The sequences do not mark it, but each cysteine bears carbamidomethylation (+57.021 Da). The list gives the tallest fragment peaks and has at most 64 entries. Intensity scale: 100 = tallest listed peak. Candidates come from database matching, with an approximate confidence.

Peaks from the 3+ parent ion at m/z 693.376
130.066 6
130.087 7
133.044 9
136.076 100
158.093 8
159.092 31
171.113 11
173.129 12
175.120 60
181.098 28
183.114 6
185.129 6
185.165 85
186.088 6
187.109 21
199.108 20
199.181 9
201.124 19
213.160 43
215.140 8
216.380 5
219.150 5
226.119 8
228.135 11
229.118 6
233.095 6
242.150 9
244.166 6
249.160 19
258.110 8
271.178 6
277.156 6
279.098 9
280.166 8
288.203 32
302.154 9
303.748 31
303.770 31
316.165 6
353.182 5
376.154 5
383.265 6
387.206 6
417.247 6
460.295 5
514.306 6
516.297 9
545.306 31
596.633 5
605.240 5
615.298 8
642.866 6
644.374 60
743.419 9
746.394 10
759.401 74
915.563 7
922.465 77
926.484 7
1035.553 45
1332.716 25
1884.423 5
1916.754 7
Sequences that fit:
#1 VILGMMTPTVLYDVQELR [high, 99%]
Mods: none
Formula: C93H156N22O27S2
Monoisotopic mass: 2077.0952 Da
Share of listed intensity explained: 74%
Backbone bonds with an ion: 12 of 17
Neutral mass: 2077.106 Da
Labelled peaks: 136.076 (immonium Y), 158.093 (y1-NH3+), 171.113 (LG internal), 173.129 (TV-CO internal), 175.120 (y1+), 181.098 (TP-H2O internal), 183.114 (TV-H2O internal), 185.165 (a2+), 199.108 (TP internal), 201.124 (TV internal), 213.160 (b2+), 228.135 (VQ internal), 233.095 (MT internal), 249.160 (LY-CO internal), 258.110 (QE internal), 271.178 (y2-NH3+), 277.156 (LY internal), 279.098 (YD internal), 288.203 (y2+), 302.154 (LGM internal), 383.265 (b4+), 417.247 (y3+), 514.306 (b5+), 545.306 (y4+), 644.374 (y5+), 746.394 (b7+), 759.401 (y6+), 922.465 (y7+), 926.484 (b9-H2O+), 1035.553 (y8+), 1332.716 (y11+)

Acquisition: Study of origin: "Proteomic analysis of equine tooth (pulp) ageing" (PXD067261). Taxon: Equus caballus. Recorded for this sample: material: dental pulp of cheek tooth; extract: guanidine hydrochloride extract. Enzymatic digestion was performed using trypsin. Instrument of acquisition: Q Exactive HF.